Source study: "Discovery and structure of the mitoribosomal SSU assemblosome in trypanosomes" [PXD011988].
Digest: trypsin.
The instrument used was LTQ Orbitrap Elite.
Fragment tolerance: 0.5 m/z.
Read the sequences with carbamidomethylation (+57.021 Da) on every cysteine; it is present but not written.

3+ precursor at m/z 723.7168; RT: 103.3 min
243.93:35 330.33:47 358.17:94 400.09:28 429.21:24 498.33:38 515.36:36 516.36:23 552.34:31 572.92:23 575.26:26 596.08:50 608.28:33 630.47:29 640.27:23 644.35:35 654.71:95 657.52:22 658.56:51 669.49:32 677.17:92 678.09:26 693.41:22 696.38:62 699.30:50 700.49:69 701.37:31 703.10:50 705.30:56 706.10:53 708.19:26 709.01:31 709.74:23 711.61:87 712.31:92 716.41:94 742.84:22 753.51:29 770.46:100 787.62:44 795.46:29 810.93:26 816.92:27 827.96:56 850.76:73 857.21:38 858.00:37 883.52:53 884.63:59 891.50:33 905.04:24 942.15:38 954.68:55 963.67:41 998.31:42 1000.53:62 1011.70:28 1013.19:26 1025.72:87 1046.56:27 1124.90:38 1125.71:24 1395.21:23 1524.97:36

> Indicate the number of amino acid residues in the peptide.
20 residues long.

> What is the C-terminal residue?
Arginine, written R.

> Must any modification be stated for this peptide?
Negative.

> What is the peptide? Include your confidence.
GWNVEALIAAVEEASNLNLR, probability 99%

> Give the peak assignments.
m/z 330.33: a3+
m/z 358.17: b3+
m/z 429.21: a4+
m/z 515.36: y4+
m/z 572.92: y10++
m/z 608.28: y11++
m/z 640.27: b6-NH3+
m/z 657.52: b6+
m/z 700.49: y13++
m/z 716.41: y6+
m/z 753.51: b7-NH3+
m/z 770.46: b7+
m/z 787.62: y7+
m/z 827.96: b16++
m/z 857.21: y16++
m/z 883.52: b8+
m/z 884.63: b17++
m/z 954.68: b9+
m/z 963.67: y18++
m/z 998.31: b19++
m/z 1025.72: b10+

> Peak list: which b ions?
b3, b6, b7, b8, b9, b10, b16, b17 and b19.

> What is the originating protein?
Uncharacterized protein (Tb06.4M18.770, Q584S1), residues 518 to 537.